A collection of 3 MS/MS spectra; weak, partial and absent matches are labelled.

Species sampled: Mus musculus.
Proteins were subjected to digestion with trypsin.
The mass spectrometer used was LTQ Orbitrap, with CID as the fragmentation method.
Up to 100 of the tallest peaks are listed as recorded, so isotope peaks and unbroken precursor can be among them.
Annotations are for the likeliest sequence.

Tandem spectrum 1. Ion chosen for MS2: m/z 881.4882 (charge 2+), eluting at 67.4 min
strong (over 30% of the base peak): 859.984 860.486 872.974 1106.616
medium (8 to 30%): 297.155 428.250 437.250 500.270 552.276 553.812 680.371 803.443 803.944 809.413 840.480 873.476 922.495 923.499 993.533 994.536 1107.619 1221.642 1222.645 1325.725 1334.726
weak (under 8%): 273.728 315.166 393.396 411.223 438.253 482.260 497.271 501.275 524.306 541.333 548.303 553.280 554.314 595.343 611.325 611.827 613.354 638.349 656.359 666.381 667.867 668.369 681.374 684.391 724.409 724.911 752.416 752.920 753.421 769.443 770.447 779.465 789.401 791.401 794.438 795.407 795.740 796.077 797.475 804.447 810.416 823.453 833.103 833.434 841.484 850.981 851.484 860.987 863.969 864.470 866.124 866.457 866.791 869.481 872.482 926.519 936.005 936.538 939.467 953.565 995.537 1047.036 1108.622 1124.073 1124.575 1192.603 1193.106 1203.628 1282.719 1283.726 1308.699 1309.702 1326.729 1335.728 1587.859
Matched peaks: 437.250 = y3, 552.276 = y4, 680.371 = y5, 809.413 = y6, 922.495 = y7, 993.533 = y8, 497.271 = y8^2, 1106.616 = y9, 553.812 = y9^2, 1221.642 = y10, 611.325 = y10^2, 1334.726 = y11, 667.867 = y11^2, 724.409 = y12^2, 752.920 = y13^2, 803.443 = y14^2, 315.166 = b3, 428.250 = b4, 541.333 = b5, 656.359 = b6, 769.443 = b7, 840.480 = b8, 953.565 = b9, 1325.725 = b12, 1587.859 = b14, 794.438 = b14^2, 791.401 = y6-H2O, 1203.628 = y10-H2O, 297.155 = b3-H2O, 638.349 = b6-H2O, 1308.699 = b12-NH3, 872.482 = p-H2O^2, 872.974 = p-NH3^2, 438.253 = y3+i, 553.280 = y4+i, 554.314 = y9^2+i, 611.827 = y10^2+i, 668.369 = y11^2+i, 681.374 = y5+i, 724.911 = y12^2+i, 753.421 = y13^2+i, 770.447 = b7+i, 803.944 = y14^2+i, 804.447 = y14^2+2i, 810.416 = y6+i, 841.484 = b8+i, 873.476 = p-NH3^2+i, 923.499 = y7+i, 994.536 = y8+i, 995.537 = y8+2i, 1107.619 = y9+i, 1108.622 = y9+2i, 1222.645 = y10+i, 1309.702 = b12-NH3+i, 1326.729 = b12+i, 1335.728 = y11+i
Candidate sequences:
  (carb)-LTGLLDLALEKDYVR [less likely, 35%]

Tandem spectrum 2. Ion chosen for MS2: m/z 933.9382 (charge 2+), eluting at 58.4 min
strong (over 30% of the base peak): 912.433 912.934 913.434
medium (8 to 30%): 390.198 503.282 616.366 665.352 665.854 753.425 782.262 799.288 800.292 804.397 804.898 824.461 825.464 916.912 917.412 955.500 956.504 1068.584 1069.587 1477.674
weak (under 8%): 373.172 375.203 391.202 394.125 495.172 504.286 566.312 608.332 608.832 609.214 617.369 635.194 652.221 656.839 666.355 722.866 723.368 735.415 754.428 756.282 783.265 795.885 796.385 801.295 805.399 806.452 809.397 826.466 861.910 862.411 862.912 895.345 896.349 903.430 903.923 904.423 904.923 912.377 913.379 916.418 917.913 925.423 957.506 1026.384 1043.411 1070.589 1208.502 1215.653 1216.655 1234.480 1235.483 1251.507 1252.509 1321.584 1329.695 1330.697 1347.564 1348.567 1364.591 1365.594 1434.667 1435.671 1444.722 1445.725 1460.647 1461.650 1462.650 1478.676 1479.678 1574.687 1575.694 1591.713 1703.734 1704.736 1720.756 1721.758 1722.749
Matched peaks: 390.198 = y3, 503.282 = y4, 616.366 = y5, 753.425 = y6, 824.461 = y7, 955.500 = y8, 1068.584 = y9, 1215.653 = y10, 608.332 = y10^2, 1329.695 = y11, 665.352 = y11^2, 1444.722 = y12, 722.866 = y12^2, 804.397 = y13^2, 861.910 = y14^2, 652.221 = b5, 799.288 = b6, 912.377 = b7, 1043.411 = b8, 1251.507 = b10, 1364.591 = b11, 1477.674 = b12, 1591.713 = b13, 1720.756 = b14, 373.172 = y3-NH3, 735.415 = y6-H2O, 806.452 = y7-H2O, 656.839 = y11-NH3^2, 795.885 = y13-NH3^2, 635.194 = b5-NH3, 782.262 = b6-NH3, 895.345 = b7-NH3, 1026.384 = b8-NH3, 1234.480 = b10-NH3, 1347.564 = b11-NH3, 1460.647 = b12-NH3, 1574.687 = b13-NH3, 1703.734 = b14-NH3, 925.423 = p-NH3^2, 375.203 = int NFL, 394.125 = int DYD, 391.202 = y3+i, 504.286 = y4+i, 608.832 = y10^2+i, 617.369 = y5+i, 665.854 = y11^2+i, 666.355 = y11^2+2i, 723.368 = y12^2+i, 754.428 = y6+i, 783.265 = b6-NH3+i, 796.385 = y13-NH3^2+i, 800.292 = b6+i, 801.295 = b6+2i, 804.898 = y13^2+i, 805.399 = y13^2+2i, 825.464 = y7+i, 826.466 = y7+2i, 862.411 = y14^2+i, 862.912 = y14^2+2i, 896.349 = b7-NH3+i, 913.379 = b7+i, 956.504 = y8+i, 957.506 = y8+2i, 1069.587 = y9+i, 1070.589 = y9+2i, 1216.655 = y10+i, 1235.483 = b10-NH3+i, 1252.509 = b10+i, 1330.697 = y11+i, 1348.567 = b11-NH3+i, 1365.594 = b11+i, 1445.725 = y12+i, 1461.650 = b12-NH3+i, 1462.650 = b12-NH3+2i, 1478.676 = b12+i, 1479.678 = b12+2i, 1575.694 = b13-NH3+i, 1704.736 = b14-NH3+i, 1721.758 = b14+i, 1722.749 = b14+2i
Candidate sequences:
  (carb)-TDYDNFLMAHLINEK [about even, 55%]

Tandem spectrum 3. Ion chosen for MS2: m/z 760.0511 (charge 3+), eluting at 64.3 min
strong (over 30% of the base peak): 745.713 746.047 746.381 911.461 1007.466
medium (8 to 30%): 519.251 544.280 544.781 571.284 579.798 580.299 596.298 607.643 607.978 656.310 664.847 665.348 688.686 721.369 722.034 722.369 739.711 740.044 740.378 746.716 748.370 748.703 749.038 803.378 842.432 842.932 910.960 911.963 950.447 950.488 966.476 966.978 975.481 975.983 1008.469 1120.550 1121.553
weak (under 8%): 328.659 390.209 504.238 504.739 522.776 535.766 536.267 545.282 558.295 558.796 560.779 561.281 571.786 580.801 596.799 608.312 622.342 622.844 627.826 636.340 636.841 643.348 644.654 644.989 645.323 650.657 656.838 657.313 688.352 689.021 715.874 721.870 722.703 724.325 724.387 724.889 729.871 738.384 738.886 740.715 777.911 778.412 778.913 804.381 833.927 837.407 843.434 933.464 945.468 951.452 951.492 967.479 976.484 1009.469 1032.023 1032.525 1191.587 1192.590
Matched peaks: 390.209 = y3, 519.251 = y4, 656.310 = y5, 328.659 = y5^2, 803.378 = y6, 950.447 = y7, 1007.466 = y8, 504.238 = y8^2, 1120.550 = y9, 560.779 = y9^2, 1191.587 = y10, 596.298 = y10^2, 721.369 = y12^2, 777.911 = y13^2, 842.432 = y14^2, 910.960 = y15^2, 975.481 = y16^2, 650.657 = y16^3, 1032.023 = y17^2, 688.352 = y17^3, 722.034 = y18^3, 724.325 = b6, 837.407 = b7, 950.488 = b8, 544.280 = b9^2, 579.798 = b10^2, 636.340 = b11^2, 664.847 = b12^2, 738.384 = b13^2, 966.476 = y16-H2O^2, 504.739 = y8^2+i, 544.781 = b9^2+i, 545.282 = b9^2+2i, 561.281 = y9^2+i, 580.299 = b10^2+i, 580.801 = b10^2+2i, 596.799 = y10^2+i, 636.841 = b11^2+i, 657.313 = y5+i, 665.348 = b12^2+i, 688.686 = y17^3+i, 689.021 = y17^3+2i, 721.870 = y12^2+i, 722.369 = y18^3+i, 722.703 = y18^3+2i, 738.886 = b13^2+i, 778.412 = y13^2+i, 778.913 = y13^2+2i, 804.381 = y6+i, 842.932 = y14^2+i, 843.434 = y14^2+2i, 911.461 = y15^2+i, 911.963 = y15^2+2i, 951.452 = y7+i, 951.492 = b8+i, 966.978 = y16-H2O^2+i, 967.479 = y16-H2O^2+2i, 975.983 = y16^2+i, 976.484 = y16^2+2i, 1008.469 = y8+i, 1009.469 = y8+2i, 1032.525 = y17^2+i, 1121.553 = y9+i, 1192.590 = y10+i
Candidate sequences:
  (carb)-ATIEHEILHALGFFHEQSR [less likely, 35%]